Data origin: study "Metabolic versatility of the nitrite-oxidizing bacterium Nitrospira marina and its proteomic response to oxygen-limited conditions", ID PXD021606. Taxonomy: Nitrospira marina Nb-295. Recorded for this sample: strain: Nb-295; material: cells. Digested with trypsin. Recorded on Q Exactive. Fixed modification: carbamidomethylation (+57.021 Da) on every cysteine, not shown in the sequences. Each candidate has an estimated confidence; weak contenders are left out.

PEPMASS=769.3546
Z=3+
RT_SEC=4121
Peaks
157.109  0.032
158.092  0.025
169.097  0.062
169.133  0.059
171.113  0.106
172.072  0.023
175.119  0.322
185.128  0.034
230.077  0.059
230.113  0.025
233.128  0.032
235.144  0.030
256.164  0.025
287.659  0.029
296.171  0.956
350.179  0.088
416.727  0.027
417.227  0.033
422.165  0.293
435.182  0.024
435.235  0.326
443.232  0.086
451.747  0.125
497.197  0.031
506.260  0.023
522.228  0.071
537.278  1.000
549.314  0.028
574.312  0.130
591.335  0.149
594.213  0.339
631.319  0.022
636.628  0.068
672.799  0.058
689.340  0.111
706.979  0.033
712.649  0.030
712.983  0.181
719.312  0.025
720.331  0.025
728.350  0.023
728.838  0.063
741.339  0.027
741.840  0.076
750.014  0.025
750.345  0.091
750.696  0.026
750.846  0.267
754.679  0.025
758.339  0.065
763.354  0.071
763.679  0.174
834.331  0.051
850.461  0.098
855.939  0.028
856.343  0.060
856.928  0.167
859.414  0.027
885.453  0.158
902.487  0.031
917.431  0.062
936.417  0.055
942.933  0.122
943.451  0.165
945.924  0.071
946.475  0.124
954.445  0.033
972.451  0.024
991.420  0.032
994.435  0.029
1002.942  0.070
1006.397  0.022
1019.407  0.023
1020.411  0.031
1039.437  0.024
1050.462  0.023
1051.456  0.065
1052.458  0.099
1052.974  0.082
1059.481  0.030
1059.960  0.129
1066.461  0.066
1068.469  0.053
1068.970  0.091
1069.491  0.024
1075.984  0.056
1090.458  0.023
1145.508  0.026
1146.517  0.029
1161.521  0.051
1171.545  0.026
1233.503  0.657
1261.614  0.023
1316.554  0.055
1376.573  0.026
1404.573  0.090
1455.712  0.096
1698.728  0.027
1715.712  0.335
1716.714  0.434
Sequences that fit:
1. GINDGDYVYVDGNPVDRPYR with a sodium ion in place of a proton (+21.982 Da) (unlocalised), 90%
Explained peaks:
mz,ion
157.109,y1-H2O
158.092,y1-NH3
171.113,b2
172.072,internal-GN
175.119,y1
287.659,y4-NH3++
296.171,y4++
417.227,y3-H2O
422.165,b4
435.235,y3
443.232,y7-NH3++
451.747,y7++
537.278,y9++
574.312,y4-NH3
591.335,y4
594.213,b6
689.340,y5-NH3
712.649,y18+++
750.345,y19+++
763.354,p-H2O+++
763.679,p-NH3+++
856.343,b8
856.928,y14++
885.453,y7-NH3
902.487,y7
936.417,b17++
1002.942,y17-NH3++
1019.407,b9
1059.960,y18-NH3++
1066.461,b19++
1068.469,y18++
1068.970,y18++ iso1
1171.545,y10-NH3
1233.503,b11
1376.573,a13
1404.573,b13
1715.712,b16
1716.714,b16 iso1